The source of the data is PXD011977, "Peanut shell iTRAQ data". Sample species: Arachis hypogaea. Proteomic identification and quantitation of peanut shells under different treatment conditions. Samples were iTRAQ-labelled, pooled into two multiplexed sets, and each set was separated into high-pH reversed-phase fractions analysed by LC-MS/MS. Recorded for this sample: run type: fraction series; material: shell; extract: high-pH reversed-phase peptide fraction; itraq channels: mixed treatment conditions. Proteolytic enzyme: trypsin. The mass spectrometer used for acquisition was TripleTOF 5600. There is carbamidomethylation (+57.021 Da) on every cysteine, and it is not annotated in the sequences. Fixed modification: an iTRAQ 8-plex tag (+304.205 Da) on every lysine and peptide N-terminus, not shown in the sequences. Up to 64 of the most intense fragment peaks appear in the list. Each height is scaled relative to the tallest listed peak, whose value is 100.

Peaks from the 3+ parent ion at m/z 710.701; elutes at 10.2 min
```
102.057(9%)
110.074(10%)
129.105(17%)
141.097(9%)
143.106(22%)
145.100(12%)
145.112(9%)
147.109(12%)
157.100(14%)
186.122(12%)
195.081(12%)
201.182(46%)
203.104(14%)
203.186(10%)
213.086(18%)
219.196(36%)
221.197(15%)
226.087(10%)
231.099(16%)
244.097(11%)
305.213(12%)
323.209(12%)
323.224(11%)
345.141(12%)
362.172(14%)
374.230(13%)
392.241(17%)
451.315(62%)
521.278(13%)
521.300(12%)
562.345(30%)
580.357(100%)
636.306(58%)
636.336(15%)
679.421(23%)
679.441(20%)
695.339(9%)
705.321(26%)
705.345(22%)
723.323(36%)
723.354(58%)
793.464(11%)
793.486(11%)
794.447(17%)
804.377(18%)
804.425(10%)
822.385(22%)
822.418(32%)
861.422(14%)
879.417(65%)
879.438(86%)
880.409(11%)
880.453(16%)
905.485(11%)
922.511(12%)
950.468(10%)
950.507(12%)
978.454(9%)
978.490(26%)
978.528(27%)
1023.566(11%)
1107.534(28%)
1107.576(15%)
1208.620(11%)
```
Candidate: SEDSVGVETENVEK (almost certain)
Mods: only the fixed ones
Explained intensity: 45%
Backbone bonds with an ion: 13 of 13
Residues whose order the peaks leave open: none
Assignments:
```
102.057(9%) = unknown
110.074(10%) = unknown
129.105(17%) = unknown
141.097(9%) = unknown
143.106(22%) = unknown
145.100(12%) = unknown
145.112(9%) = unknown
147.109(12%) = unknown
157.100(14%) = unknown
186.122(12%) = unknown
195.081(12%) = unknown
201.182(46%) = unknown
203.104(14%) = unknown
203.186(10%) = unknown
213.086(18%) = unknown
219.196(36%) = unknown
221.197(15%) = unknown
226.087(10%) = unknown
231.099(16%) = unknown
244.097(11%) = unknown
305.213(12%) = unknown
323.209(12%) = unknown
323.224(11%) = unknown
345.141(12%) = unknown
362.172(14%) = unknown
374.230(13%) = unknown
392.241(17%) = b(1)+
451.315(62%) = y(1)+
521.278(13%) = b(2)+
521.300(12%) = unknown
562.345(30%) = y(2)-H2O+
580.357(100%) = y(2)+
636.306(58%) = b(3)+
636.336(15%) = unknown
679.421(23%) = y(3)+
679.441(20%) = unknown
695.339(9%) = unknown
705.321(26%) = unknown
705.345(22%) = b(4)-H2O+
723.323(36%) = unknown
723.354(58%) = b(4)+
793.464(11%) = y(4)+
793.486(11%) = unknown
794.447(17%) = unknown
804.377(18%) = unknown
804.425(10%) = unknown
822.385(22%) = unknown
822.418(32%) = b(5)+
861.422(14%) = b(6)-H2O+
879.417(65%) = unknown
879.438(86%) = b(6)+
880.409(11%) = unknown
880.453(16%) = unknown
905.485(11%) = y(5)-NH3+
922.511(12%) = y(5)+
950.468(10%) = unknown
950.507(12%) = a(7)+
978.454(9%) = unknown
978.490(26%) = b(7)+
978.528(27%) = unknown
1023.566(11%) = y(6)+
1107.534(28%) = b(8)+
1107.576(15%) = unknown
1208.620(11%) = unknown
```